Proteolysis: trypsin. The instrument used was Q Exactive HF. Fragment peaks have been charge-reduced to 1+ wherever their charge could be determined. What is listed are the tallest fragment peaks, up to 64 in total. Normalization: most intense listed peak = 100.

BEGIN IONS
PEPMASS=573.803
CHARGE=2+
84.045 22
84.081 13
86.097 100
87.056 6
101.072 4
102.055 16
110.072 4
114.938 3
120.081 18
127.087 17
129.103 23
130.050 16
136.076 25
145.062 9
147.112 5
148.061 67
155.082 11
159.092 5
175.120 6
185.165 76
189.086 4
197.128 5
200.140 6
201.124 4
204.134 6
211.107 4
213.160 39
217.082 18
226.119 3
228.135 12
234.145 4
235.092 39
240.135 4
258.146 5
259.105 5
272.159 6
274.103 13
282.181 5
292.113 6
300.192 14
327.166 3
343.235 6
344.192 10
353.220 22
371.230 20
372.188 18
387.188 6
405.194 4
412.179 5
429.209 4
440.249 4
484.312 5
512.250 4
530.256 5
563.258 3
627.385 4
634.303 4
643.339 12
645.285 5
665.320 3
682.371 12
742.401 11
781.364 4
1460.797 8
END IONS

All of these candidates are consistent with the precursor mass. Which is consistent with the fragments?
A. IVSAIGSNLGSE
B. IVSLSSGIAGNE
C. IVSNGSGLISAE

The answer is IVSAIGSNLGSE, option A.

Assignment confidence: 0.99
Marked peaks:
y1: 148.061
y2: 235.092
y3: 292.113
y4: 405.194
b2: 213.160
b3: 300.192
b4: 371.230
b5: 484.312
b8: 742.401
y1-18: 130.050
y2-18: 217.082
y3-18: 274.103
y4-18: 387.188
y7-18: 645.285
b3-18: 282.181
b4-18: 353.220
a2: 185.165
a4: 343.235
internal-GS: 145.062
internal-NL-28: 200.140
internal-NL: 228.135
internal-VSA-18: 240.135
internal-VSA: 258.146
internal-GSN: 259.105
internal-SAI: 272.159
internal-IGSN: 372.188
immonium E-18: 84.045
immonium L/I: 86.097
immonium N: 87.056
immonium E: 102.055